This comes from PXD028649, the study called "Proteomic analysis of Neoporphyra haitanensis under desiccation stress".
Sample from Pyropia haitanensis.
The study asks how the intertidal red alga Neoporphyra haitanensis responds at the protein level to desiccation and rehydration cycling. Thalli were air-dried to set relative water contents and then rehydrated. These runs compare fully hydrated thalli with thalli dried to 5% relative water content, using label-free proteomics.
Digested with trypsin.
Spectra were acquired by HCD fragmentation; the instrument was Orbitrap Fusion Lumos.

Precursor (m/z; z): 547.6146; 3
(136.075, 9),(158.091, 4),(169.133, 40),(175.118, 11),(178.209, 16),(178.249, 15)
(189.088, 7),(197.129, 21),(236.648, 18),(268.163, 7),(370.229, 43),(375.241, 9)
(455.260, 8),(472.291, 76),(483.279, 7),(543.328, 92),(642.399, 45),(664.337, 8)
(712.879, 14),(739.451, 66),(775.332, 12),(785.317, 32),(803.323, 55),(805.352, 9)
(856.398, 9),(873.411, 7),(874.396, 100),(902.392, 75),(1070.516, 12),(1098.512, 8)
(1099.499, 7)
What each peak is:
y(1) 175.118
y(3) 375.241
y(4) 472.291
y(4)++ 236.648
y(5) 543.328
y(6) 642.399
y(7) 739.451
y(7)++ 370.229
b(7) 803.323
b(8) 902.392
b(10) 1098.512
y(1)-NH3 158.091
y(4)-NH3 455.260
b(7)-H2O 785.317
a(7) 775.332
a(8) 874.396
a(10) 1070.516
internal-VP-CO 169.133
internal-VP 197.129
Imm-Y 136.075
Call: DTYNSLSVPVAPTVR with a sodium ion in place of a proton (+21.982 Da) (unlocalised), 90%
Measured neutral mass: 1639.822 Da